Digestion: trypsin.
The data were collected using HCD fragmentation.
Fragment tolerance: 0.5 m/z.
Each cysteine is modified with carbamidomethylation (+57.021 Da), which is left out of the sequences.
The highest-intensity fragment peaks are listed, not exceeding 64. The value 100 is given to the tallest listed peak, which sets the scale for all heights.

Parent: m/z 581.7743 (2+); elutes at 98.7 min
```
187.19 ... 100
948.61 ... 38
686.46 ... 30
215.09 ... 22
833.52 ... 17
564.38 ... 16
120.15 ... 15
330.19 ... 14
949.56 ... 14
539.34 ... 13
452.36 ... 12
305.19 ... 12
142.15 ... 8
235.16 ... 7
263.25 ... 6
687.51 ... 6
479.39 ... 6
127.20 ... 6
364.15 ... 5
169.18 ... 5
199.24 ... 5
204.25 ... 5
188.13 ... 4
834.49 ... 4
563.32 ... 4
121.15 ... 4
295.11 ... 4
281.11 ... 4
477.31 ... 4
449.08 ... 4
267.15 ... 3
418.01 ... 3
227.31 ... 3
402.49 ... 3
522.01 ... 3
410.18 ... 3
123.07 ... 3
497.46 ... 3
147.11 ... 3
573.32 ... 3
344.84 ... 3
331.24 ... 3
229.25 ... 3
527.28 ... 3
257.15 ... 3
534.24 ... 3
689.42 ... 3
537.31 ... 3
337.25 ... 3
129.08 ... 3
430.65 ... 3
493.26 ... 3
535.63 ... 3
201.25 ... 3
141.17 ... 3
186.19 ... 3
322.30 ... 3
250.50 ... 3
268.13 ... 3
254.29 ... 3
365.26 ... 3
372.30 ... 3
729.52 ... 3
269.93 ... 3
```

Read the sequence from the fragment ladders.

The precursor ion (m/z 581.7743, charge 2+) has a neutral mass of 1161.534 Da.

Reading from the C-terminal end, the y series starts at water plus a proton (19.018):
y1 147.11: +128.09 = K/Q
y2 204.25: +57.14 = G
y3 305.19: +100.94 = T
y4 452.36: +147.17 = F
y5 539.34: +86.98 = S
y6 686.46: +147.12 = F
y7 833.52: +147.06 = F
y8 948.61: +115.09 = D
Final y -> MH+: 213.93 = a gap, perhaps D + V, or L/I + T

b series read N-terminus first; origin at a proton (1.007):
b2 215.09: +214.08 = a gap, perhaps D + V, or L/I + T
b3 330.19: +115.10 = D
b4 477.31: +147.12 = F

Result: <214.08>DFFSFTG(K/Q), incomplete where a mass is shown.

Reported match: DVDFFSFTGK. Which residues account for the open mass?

- DV: calculated 214.095, observed 214.08
Calculated mass 1161.534 Da; observed 1161.534 Da.

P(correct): 99%
Fragment ions: 120.15 -> F immonium, 147.11 -> y1, 186.19 -> y2-H2O, 187.19 -> a2, 204.25 -> y2, 215.09 -> b2, 305.19 -> y3, 330.19 -> b3, 452.36 -> y4, 477.31 -> b4, 539.34 -> y5, 686.46 -> y6, 687.51 -> y6 M+1, 833.52 -> y7, 834.49 -> y7 M+1, 948.61 -> y8, 949.56 -> y8 M+1